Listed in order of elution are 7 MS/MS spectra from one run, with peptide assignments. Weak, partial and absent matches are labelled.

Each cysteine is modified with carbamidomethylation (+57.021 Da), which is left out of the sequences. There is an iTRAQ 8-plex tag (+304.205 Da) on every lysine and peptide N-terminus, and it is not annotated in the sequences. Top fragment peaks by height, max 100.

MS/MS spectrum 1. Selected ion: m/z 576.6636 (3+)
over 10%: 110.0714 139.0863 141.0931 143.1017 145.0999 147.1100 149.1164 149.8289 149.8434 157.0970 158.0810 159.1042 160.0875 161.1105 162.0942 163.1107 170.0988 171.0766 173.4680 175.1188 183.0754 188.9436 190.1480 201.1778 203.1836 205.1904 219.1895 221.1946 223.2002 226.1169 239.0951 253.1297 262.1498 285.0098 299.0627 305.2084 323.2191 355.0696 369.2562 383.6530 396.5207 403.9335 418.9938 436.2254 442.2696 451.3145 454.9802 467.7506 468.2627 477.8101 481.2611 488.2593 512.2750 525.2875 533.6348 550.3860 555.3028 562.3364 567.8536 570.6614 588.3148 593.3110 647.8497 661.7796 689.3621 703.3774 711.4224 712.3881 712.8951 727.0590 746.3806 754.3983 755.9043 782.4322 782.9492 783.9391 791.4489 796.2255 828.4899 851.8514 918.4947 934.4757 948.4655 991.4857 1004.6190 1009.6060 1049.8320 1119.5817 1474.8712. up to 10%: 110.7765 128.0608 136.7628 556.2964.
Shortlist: {"KGSTGTPQTSR": 0.85}
Calculated monoisotopic mass: 1726.9787 Da
Explained intensity: 11%
What each peak is:
- y(10), 991.4857
- y(1), 175.1188
- y(5), 588.3148
- b(1)(2+), 369.2562
- y(7), 746.3806
- y(2), 262.1498
- b(6)-NH3(2+), 562.3364
- y(6), 689.3621
- y(9), 934.4757
- precursor-H2O(3+), 570.6614

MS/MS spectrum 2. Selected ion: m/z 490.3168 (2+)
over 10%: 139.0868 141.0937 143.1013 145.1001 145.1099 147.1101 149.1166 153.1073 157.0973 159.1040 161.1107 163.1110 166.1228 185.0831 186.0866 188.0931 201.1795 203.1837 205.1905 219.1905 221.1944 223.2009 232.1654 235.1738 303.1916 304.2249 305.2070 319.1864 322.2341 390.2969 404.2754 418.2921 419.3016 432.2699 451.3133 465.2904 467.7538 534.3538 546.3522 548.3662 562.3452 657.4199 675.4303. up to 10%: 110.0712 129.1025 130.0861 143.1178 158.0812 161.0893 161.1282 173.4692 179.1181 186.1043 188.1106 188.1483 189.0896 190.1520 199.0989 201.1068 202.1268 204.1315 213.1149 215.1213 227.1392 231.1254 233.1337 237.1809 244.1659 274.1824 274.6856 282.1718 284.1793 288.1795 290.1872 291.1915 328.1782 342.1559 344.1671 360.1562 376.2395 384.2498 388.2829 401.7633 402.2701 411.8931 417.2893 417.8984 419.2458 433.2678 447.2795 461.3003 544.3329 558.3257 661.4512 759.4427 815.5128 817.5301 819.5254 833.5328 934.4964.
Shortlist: unknown

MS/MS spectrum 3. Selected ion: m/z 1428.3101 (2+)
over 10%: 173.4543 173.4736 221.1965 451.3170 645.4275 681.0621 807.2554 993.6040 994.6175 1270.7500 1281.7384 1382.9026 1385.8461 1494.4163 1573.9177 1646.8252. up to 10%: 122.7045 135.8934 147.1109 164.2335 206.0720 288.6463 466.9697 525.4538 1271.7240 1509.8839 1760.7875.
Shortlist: no confident match

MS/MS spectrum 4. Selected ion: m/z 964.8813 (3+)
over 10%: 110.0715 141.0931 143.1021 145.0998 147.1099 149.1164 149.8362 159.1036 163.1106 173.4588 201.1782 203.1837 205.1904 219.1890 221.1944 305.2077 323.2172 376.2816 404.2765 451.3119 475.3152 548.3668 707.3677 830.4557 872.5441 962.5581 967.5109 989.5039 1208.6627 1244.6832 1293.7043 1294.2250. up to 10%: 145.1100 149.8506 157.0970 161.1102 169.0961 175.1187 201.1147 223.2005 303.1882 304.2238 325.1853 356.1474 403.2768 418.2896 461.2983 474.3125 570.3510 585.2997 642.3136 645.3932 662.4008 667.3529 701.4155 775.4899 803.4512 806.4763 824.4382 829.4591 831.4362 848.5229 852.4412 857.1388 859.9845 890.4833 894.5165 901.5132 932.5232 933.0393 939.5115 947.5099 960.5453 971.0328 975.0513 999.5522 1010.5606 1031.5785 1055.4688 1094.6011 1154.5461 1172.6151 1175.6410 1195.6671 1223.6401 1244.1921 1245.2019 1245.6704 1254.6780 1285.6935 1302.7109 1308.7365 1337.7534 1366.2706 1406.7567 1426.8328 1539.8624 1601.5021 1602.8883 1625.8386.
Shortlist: none found

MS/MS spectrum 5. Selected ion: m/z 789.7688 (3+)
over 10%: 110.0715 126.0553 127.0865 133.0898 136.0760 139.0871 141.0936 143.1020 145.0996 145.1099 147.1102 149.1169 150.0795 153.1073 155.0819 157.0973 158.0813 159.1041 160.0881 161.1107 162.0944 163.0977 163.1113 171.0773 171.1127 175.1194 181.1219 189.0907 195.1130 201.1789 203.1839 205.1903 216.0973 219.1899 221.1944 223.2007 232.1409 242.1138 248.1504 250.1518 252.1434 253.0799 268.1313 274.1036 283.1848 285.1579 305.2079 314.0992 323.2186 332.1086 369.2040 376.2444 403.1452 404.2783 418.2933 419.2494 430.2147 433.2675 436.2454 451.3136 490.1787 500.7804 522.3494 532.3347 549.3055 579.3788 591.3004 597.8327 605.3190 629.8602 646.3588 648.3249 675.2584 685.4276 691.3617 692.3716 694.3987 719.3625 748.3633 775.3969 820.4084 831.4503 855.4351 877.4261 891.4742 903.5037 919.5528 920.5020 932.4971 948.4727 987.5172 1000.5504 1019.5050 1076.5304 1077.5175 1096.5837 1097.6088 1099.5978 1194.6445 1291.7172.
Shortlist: no peptide assigned

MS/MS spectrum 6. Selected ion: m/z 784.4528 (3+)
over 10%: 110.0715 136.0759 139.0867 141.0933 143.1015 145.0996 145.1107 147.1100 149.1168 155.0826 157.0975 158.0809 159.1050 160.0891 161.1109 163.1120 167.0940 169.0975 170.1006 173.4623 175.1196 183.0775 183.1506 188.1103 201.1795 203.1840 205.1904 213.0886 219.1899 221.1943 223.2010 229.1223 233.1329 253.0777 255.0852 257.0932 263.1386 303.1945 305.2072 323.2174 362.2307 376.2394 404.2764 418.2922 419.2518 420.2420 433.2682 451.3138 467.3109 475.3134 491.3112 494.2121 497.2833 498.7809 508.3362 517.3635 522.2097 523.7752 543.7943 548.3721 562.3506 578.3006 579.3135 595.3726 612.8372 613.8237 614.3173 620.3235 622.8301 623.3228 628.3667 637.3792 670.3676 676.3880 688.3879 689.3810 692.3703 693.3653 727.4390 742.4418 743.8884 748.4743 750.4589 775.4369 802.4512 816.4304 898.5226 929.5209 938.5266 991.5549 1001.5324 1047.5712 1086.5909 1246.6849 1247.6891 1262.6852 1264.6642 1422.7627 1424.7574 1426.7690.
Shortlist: unidentified

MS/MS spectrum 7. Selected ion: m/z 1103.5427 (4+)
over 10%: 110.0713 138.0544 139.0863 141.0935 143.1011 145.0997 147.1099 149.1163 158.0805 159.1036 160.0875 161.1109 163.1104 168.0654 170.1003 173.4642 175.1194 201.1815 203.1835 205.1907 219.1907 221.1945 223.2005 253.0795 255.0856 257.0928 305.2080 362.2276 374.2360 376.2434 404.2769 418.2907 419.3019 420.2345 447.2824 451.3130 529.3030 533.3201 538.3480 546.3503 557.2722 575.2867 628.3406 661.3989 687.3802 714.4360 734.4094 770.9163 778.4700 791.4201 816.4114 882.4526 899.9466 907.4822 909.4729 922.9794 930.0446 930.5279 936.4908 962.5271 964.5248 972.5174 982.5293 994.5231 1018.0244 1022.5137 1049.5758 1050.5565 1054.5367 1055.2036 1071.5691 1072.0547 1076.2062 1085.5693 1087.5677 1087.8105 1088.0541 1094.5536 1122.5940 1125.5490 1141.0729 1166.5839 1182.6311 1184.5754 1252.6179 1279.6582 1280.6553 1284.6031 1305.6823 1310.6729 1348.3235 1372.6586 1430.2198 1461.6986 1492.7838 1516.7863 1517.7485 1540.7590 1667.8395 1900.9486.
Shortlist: no peptide assigned

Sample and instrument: Sample organism: Sus scrofa domesticus. Weaned piglets were fed a control diet (1.31% lysine), a lysine-deficient diet (0.83%), or a lysine-deficient diet followed by rescue with the control level, to test whether satellite cells and the mTORC1 pathway mediate lysine-driven muscle growth. Longissimus dorsi muscle from day 28 was analysed by 8-plex iTRAQ proteomics, with the three diet groups multiplexed in each run. The sample: run type: fraction series; strain: Duroc x Landrace x Large White crossbred; material: longissimus dorsi skeletal muscle; multiplexed diets: control (1.31% lysine), lysine deficiency (0.83% lysine), lysine rescue, pooled reference; fraction: 14. For digestion, trypsin was used. Instrument = Orbitrap Fusion; fragmentation = HCD.